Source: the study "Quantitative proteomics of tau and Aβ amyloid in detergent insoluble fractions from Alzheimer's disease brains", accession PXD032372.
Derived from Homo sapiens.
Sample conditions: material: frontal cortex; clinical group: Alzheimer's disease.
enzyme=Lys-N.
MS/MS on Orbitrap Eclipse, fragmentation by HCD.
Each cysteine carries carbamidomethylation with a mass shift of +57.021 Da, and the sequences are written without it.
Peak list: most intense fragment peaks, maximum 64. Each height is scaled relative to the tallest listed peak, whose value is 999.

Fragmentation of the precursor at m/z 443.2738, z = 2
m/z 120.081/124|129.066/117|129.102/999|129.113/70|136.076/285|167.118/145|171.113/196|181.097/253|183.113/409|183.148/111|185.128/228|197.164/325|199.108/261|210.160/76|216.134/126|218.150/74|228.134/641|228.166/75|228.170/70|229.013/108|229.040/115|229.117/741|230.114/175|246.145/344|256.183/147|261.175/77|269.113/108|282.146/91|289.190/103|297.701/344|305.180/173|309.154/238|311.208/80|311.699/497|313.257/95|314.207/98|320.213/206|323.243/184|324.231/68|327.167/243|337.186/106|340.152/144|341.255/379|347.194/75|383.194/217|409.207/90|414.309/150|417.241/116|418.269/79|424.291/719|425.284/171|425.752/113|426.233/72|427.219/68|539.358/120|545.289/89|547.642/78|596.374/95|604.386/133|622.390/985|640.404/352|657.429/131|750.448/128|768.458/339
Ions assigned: [(171.113, "TP-CO internal"), (181.097, "TP-H2O internal"), (199.108, "TP internal"), (210.160, "b2-H2O"), (228.134, "y2-H2O"), (228.170, "b2"), (229.117, "y2-NH3"), (230.114, "TQ internal"), (246.145, "y2"), (261.175, "b5-H2O 2+"), (309.154, "PTQ-H2O internal"), (311.699, "b6-H2O 2+"), (313.257, "a3"), (314.207, "VLT internal"), (323.243, "b3-H2O"), (324.231, "b3-NH3"), (327.167, "PTQ internal"), (341.255, "b3"), (347.194, "y3"), (424.291, "b4-H2O"), (425.284, "b4-NH3"), (426.233, "y4-H2O"), (427.219, "y4-NH3"), (539.358, "b5"), (545.289, "y5"), (622.390, "b6-H2O"), (640.404, "b6"), (750.448, "b7-H2O"), (768.458, "b7")]
Possible peptides:
1. KVLTPTQV (prob. 0.99)
PTMs: none
Error: -0.1 ppm
Explained intensity: 56%
Bonds covered: 5 of 7
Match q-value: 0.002
Species: Homo sapiens
Neutral mass: 884.533 Da